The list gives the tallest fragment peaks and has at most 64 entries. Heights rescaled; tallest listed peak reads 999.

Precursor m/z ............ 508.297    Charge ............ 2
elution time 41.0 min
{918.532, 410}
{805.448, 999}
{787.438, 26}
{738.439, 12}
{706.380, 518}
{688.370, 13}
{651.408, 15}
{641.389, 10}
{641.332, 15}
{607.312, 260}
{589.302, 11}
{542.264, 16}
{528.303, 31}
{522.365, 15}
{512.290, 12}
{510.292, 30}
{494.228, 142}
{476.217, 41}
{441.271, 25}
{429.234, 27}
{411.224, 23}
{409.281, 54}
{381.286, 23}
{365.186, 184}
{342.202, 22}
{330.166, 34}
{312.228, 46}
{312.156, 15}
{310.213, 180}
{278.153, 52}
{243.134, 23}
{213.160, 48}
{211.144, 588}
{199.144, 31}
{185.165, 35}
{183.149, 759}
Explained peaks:
278.15: y2 +MK
365.19: y3 +S
494.23: y4 +E
607.31: y5 +I
706.38: y6 +V
805.45: y7 +V
918.53: y8 +L
211.14: b2 +PL
310.21: b3 +V
409.28: b4 +V
522.37: b5 +I
651.41: b6 +E
738.44: b7 +S
476.22: y4-H2O
589.30: y5-H2O
688.37: y6-H2O
787.44: y7-H2O
183.15: a2
381.29: a4
185.17: LV-CO internal
199.14: VV internal
213.16: LV internal
243.13: IE internal
312.16: IES-H2O internal
312.23: LVV internal
330.17: IES internal
342.20: VIE internal
429.23: VIES internal
441.27: VVIE internal
Hits:
1. PLVVIESMK (very strong)
Calculated mass: 1014.5784 Da | Explained intensity: 97% | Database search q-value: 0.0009 | Species: Chaetomium thermophilum | Residues the ladder does not order: M8-K9

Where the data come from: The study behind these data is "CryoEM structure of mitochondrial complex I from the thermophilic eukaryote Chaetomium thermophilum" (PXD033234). The sample under study is from Thermochaetoides thermophila. The enzyme used for digestion was trypsin. The mass spectrometer used was Orbitrap Fusion Lumos, with HCD as the fragmentation method.